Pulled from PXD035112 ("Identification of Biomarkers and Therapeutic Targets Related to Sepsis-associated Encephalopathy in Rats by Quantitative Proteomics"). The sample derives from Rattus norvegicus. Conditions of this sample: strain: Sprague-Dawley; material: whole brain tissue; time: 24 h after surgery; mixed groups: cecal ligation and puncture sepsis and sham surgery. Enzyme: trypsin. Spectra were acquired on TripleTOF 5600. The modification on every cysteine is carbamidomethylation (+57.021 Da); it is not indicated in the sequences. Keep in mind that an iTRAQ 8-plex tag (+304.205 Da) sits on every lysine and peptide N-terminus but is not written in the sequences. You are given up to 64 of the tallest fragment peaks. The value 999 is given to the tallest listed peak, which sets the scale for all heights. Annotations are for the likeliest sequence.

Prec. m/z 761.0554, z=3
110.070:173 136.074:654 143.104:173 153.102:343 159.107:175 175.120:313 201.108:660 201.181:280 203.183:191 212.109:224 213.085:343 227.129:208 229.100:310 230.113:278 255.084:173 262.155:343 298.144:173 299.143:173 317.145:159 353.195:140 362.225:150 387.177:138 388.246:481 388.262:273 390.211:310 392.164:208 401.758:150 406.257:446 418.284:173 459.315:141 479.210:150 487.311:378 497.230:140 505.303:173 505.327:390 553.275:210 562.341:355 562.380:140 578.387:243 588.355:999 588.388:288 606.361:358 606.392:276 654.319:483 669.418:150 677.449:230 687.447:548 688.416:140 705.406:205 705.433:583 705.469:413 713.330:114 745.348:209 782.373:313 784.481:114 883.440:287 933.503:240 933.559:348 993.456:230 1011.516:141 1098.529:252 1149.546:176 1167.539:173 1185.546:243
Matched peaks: 136.074 is Y immonium; 175.120 is y1; 229.100 is internal PM; 230.113 is internal QT; 262.155 is y2; 317.145 is internal SQT; 390.211 is y4; 392.164 is internal PMY; 406.257 is b1; 487.311 is b2-H2O; 505.327 is b2; 553.275 is y5; 578.387 is a3; 588.355 is b3-H2O; 654.319 is y6; 677.449 is a4; 687.447 is b4-H2O; 705.433 is b4; 782.373 is y7; 784.481 is b5-H2O; 883.440 is y8; 993.456 is y9-H2O; 1098.529 is y10; 1167.539 is y11-H2O; 1185.546 is y11
Ranked matches:
#1 TVTVPMYSSQTQTYGASR (99%)
Elemental formula: C91[13C]7H157N26[15N]O33S
Calculated mass: 2280.1363 Da
Cleavages seen: 12 of 17
Protein match: Potassium voltage-gated channel subfamily Q member 2 (Kcnq2, A0A8I5ZWG8)
Organism: Rattus norvegicus
Precursor neutral mass: 2280.144 Da
Order not fixed by the main ion series: T3-V4, P5-Y7, S9-Q10, G15-A16